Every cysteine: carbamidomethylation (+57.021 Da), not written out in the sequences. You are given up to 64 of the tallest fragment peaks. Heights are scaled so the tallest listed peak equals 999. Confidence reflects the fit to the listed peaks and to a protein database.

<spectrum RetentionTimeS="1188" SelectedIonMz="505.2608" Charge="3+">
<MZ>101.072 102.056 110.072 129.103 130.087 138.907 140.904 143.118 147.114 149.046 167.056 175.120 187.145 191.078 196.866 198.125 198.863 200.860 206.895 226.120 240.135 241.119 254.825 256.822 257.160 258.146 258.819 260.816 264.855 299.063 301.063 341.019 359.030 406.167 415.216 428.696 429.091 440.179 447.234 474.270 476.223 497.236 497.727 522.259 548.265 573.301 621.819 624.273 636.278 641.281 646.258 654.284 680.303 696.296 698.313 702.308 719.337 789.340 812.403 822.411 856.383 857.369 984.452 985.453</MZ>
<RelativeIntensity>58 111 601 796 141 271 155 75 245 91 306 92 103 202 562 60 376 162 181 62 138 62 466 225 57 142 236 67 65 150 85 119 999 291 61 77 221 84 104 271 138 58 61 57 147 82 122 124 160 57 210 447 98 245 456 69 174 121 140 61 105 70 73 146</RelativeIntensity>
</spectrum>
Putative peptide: KETLSVHSNNEQK
Chance of being right: 0.90
Chemical formula: C62H104N20O24
Precursor error: +4.8 ppm
Explained intensity: 23%
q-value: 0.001
From protein: Oxo-4-hydroxy-4-carboxy-5-ureidoimidazoline decarboxylase domain-containing protein (CAALFM_C301620WA, A0A1D8PJ87)
Position in protein: 95-107
Species: Candida albicans
Order not fixed by the main ion series: K1-E2, T3-V6, S8-Q12
Interpreted peaks:
129.10,y1-H2O
110.07,H immonium
147.11,y1
719.34,y6
258.15,b2
130.09,y1-NH3
240.14,b2-H2O
102.06,E immonium
856.38,y7
428.70,y7(2+)
702.31,y6-NH3
241.12,b2-NH3
101.07,Q immonium
257.16,y2-H2O

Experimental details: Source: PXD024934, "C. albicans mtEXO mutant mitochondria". Sample: Candida albicans. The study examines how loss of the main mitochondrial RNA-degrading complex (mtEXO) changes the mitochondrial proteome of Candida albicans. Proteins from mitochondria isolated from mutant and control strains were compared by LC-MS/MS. The protein sample was treated with trypsin for digestion. How were the spectra acquired? On LTQ Orbitrap Elite, using HCD.